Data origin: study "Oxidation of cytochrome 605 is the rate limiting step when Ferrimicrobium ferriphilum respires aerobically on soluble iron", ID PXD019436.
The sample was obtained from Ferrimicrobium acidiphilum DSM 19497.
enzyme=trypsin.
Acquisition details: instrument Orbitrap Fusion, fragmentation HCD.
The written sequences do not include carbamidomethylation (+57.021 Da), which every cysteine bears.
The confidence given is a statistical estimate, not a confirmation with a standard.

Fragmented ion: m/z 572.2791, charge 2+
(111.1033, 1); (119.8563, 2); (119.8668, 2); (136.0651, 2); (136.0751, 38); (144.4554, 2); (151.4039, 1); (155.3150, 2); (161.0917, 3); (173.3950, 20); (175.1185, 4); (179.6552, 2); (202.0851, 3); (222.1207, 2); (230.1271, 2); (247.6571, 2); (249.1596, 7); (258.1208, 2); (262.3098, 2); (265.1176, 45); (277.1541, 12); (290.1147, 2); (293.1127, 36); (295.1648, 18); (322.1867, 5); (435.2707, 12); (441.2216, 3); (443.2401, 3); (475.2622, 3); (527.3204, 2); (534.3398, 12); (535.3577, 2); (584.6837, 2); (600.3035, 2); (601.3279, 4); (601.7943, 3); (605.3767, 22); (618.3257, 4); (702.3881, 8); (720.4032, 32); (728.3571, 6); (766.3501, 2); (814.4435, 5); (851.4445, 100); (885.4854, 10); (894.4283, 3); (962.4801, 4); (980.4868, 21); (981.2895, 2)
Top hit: YEMDAVLFR (very strong, 99%)
Molecular formula: C52H78N12O15S | Theoretical neutral mass: 1142.5430 Da | Mass error: +0.5 ppm | Share of listed intensity explained: 70% | Bond coverage: 8 of 8 | Neutral mass: 1142.544 Da
Peak labels: 175.12 -> y1; 322.19 -> y2; 435.27 -> y3; 534.34 -> y4; 605.38 -> y5; 720.40 -> y6; 851.44 -> y7; 980.49 -> y8; 293.11 -> b2; 702.39 -> y6-H2O; 962.48 -> y8-H2O; 265.12 -> a2; 136.08 -> Y immonium